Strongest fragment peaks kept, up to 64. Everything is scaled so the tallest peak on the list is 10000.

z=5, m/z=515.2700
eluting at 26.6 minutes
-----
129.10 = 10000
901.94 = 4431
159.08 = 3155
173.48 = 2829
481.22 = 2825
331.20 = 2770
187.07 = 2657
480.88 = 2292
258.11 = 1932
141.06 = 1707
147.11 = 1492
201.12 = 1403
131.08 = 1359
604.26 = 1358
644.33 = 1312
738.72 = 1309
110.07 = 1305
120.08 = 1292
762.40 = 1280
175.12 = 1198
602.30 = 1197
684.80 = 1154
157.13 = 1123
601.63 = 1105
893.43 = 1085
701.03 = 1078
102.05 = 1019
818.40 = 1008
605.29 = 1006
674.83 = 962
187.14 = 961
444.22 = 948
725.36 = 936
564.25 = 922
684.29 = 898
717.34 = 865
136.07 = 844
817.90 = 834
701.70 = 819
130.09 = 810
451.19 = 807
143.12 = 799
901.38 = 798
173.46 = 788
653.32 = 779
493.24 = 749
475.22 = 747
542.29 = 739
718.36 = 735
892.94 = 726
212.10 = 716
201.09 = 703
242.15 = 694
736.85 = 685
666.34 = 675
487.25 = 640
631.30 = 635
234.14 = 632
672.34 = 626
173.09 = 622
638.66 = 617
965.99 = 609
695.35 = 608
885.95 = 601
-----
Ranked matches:
  TGEALGIKPAGQTSHRPTNNPNPSK 99%
Theoretical neutral mass: 2571.3154 Da | Mass error: -0.7 ppm | Share of listed intensity explained: 53% | Bond coverage: 13 of 24 | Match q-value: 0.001 | Cleavage: one end was not made by the enzyme
Peaks accounted for:
| m/z | ion |
|---|---|
| 147.11 | y1 |
| 234.14 | y2 |
| 331.20 | y3 |
| 542.29 | y5 |
| 674.83 | y12++ |
| 725.36 | y13++ |
| 817.90 | y15++ |
| 901.94 | y17++ |
| 601.63 | y17+++ |
| 965.99 | y18++ |
| 644.33 | y18+++ |
| 701.03 | y20+++ |
| 738.72 | y21+++ |
| 762.40 | y22+++ |
| 159.08 | b2 |
| 129.10 | y1-H2O |
| 130.09 | y1-NH3 |
| 892.94 | y17-H2O++ |
| 893.43 | y17-NH3++ |
| 141.06 | b2-H2O |
| 131.08 | a2 |
| 242.15 | internal ALG |
| 258.11 | internal GEA |
| 102.05 | E immonium |
| 110.07 | H immonium |
| 818.40 | y15++ isotope |

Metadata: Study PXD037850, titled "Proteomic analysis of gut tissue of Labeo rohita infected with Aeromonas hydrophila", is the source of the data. Biological source: Labeo rohita. Sample conditions: material: intestine tissue; treatment: vehicle (PBS injection); time: 48 hours post infection. Digested with trypsin. Fragment spectra were generated by HCD and measured on Orbitrap Fusion.